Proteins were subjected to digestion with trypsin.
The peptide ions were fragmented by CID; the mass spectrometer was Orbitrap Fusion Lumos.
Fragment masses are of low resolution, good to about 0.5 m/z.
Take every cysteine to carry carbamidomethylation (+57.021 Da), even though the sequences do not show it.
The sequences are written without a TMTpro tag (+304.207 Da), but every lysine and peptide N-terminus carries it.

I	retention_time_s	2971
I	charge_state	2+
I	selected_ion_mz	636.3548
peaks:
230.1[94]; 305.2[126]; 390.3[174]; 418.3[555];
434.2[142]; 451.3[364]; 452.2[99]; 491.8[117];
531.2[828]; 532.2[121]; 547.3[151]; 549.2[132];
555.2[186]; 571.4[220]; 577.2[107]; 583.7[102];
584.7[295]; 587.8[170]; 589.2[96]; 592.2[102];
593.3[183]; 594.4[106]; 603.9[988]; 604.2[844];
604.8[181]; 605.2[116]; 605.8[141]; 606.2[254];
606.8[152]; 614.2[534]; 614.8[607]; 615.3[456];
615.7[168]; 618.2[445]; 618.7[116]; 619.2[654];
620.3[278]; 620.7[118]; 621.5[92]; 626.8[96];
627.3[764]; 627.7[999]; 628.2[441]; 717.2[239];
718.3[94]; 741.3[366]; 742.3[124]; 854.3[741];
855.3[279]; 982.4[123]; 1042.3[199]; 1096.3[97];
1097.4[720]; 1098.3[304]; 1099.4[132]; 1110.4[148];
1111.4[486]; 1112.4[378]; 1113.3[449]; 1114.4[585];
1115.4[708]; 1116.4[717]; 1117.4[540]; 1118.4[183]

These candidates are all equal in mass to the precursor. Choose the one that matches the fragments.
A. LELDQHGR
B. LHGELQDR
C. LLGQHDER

B fits best. Matching the b and y ions to the spectrum gives 5 for A, 10 for B and 6 for C.

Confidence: 90%
Annotated peaks:
531.2: y4
717.2: y6
854.3: y7
418.3: b1
555.2: b2
741.3: b4
982.4: b6
1097.4: b7
390.3: a1
627.3: precursor-H2O^2
532.2: y4 iso1
718.3: y6 iso1
742.3: b4 iso1
855.3: y7 iso1
1098.3: b7 iso1